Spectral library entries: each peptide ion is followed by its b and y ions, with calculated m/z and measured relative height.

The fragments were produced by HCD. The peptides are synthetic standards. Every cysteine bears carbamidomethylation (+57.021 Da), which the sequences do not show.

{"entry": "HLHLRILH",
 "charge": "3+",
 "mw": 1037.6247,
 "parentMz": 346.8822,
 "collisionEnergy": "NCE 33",
 "mz_values": [156.08,194.61,251.15,269.16,326.22,329.20,382.24,385.74,388.21,394.75,442.28,451.29,501.29,538.35,651.43,657.39,770.48,788.49],
 "intensity_values": [999,20,529,80,90,420,30,90,50,270,30,60,20,110,450,30,20,60],
 "assignment": ["y1","b3 2+","b2","y2","y5 2+","b5 2+","y3","b6 2+","b3","y6 2+","b7 2+","y7 2+","b4","y4","y5","b5","b6","y6"]}

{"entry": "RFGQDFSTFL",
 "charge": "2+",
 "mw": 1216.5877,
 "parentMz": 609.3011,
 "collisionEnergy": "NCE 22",
 "mz_values": [132.10,279.17,380.22,467.25,470.22,489.26,543.75,604.28,751.35,838.38,939.43,1086.50],
 "intensity_values": [240,519,50,70,50,60,180,60,200,240,999,350],
 "assignment": ["y1","y2","y3","y4","b8 2+","b4","b9 2+","b5","b6","b7","b8","b9"]}

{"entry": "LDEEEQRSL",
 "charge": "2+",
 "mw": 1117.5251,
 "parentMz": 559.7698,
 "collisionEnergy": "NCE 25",
 "mz_values": [132.10,219.13,229.12,358.16,375.24,381.19,445.71,450.71,487.20,494.22,503.29,632.34,761.38,890.42,987.44,1005.45],
 "intensity_values": [63,164,632,228,291,89,126,114,164,177,329,607,531,999,101,835],
 "assignment": ["y1","y2","b2","b3","y3","y6 2+","y7 2+","b7 2+","b4","b8 2+","y4","y5","y6","y7","b8","y8"]}

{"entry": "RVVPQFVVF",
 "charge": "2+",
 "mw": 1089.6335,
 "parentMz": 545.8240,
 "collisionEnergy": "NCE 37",
 "mz_values": [166.09,226.65,256.18,265.15,290.68,355.25,364.22,452.30,580.36,727.42,826.49,925.56],
 "intensity_values": [320,30,20,230,110,220,50,10,789,999,509,60],
 "assignment": ["y1","b4 2+","b2","y2","b5 2+","b3","b6 2+","b4","b5","b6","b7","b8"]}

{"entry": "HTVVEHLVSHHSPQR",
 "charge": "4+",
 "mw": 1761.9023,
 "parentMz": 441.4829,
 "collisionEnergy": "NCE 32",
 "mz_values": [175.12,200.62,239.11,244.13,303.18,312.66,338.18,352.18,381.19,399.88,400.23,408.72,424.71,426.22,455.23,458.26,474.24,475.92,487.26,501.77,530.27,530.79,542.62,566.29,570.30,599.32,624.32,663.84,703.35,713.37,761.38,816.44,848.41,915.50,947.48,1002.54,1060.56],
 "intensity_values": [240,40,290,40,40,430,170,450,150,110,859,170,170,20,70,80,260,50,999,80,30,260,50,420,80,120,380,80,160,100,50,60,150,60,60,80,30],
 "assignment": ["y1","y3 2+","b2","y4 2+","y2","y5 2+","b3","b6 2+","y6 2+","y10 3+","y3","b7 2+","y7 2+","b11 3+","b12 3+","b8 2+","y8 2+","y12 3+","y4","b9 2+","b14 3+","y9 2+","y14 3+","b5","b10 2+","y10 2+","y5","y11 2+","b6","y12 2+","y6","b7","y7","b8","y8","b9","y9"]}